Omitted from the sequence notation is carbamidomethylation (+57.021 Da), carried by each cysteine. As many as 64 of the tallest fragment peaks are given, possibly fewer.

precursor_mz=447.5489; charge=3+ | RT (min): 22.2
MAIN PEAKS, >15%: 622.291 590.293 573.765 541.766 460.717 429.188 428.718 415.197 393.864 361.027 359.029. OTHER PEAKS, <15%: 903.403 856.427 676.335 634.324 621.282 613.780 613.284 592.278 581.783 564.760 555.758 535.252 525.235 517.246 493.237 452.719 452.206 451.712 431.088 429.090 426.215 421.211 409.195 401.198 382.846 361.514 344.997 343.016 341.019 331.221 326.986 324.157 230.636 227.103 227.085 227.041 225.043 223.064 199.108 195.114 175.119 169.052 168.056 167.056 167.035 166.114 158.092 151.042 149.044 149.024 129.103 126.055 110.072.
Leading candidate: PPPEPM(ox)SEERR 99%
PTMs: oxidation on M6 | Molecular formula: C55H89N17O20S | Precursor error: +4.3 ppm | Explained intensity: 50% | Species: Homo sapiens | Order taken from the database: P5-M6, S7-E8
Fragment ions:
- 175.119: y1
- 331.221: y2
- 166.114: y2++
- 230.636: y3++
- 676.335: y5
- 460.717: y7++
- 525.235: y8++
- 573.765: y9++
- 382.846: y9+++
- 622.291: y10++
- 415.197: y10+++
- 195.114: b2
- 421.211: b4
- 158.092: y1-NH3
- 856.427: y7-CH4SO
- 903.403: y7-NH3
- 428.718: y7-CH4SO++
- 451.712: y7-H2O++
- 452.206: y7-NH3++
- 493.237: y8-CH4SO++
- 541.766: y9-CH4SO++
- 564.760: y9-H2O++
- 590.293: y10-CH4SO++
- 613.284: y10-H2O++
- 613.780: y10-NH3++
- 426.215: precursor-CH4SO+++
- 324.157: int(PPE)

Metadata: The sample was taken from Homo sapiens. Peptide fragmentation: HCD.